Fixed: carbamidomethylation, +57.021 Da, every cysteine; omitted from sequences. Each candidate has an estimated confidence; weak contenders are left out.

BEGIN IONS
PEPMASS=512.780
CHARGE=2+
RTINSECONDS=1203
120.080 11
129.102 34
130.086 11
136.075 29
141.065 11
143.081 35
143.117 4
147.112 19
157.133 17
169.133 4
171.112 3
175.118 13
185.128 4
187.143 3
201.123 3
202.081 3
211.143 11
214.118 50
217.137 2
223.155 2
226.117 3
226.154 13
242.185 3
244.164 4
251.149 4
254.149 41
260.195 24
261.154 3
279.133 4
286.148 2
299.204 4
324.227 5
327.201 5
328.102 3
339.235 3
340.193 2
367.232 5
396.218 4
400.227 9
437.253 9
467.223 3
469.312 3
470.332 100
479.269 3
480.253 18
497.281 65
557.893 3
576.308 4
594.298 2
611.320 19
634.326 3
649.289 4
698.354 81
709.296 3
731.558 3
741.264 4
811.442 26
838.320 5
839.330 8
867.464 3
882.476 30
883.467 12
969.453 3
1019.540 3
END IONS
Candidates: {"[+43.0058]-VAISNPPQR": 0.99}
PTMs: carbamylation on the N-terminus | Elemental formula: C43H73N15O14 | Intensity explained: 48% | Protein's organism: Homo sapiens | Neutral mass: 1023.545 Da | Order taken from the database: P7-Q8
Labelled peaks:
143.08: b1
157.13: AI-CO internal
175.12: y1
185.13: AI internal
201.12: IS internal
202.08: SN internal
214.12: b2
226.12: PQ internal
286.15: y2-NH3
299.20: a3
327.20: b3
396.22: b4-H2O
400.23: y3
479.27: y4-H2O
480.25: y4-NH3
497.28: y4
594.30: y5-NH3
611.32: y5
698.35: y6
811.44: y7
882.48: y8

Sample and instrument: Sample: Homo sapiens. Sample conditions: run type: fraction series; strain: HEK293; material: cells; dose: 1 mg peptide; fraction: 04. For digestion, trypsin was used. Tandem mass spectra were obtained by HCD.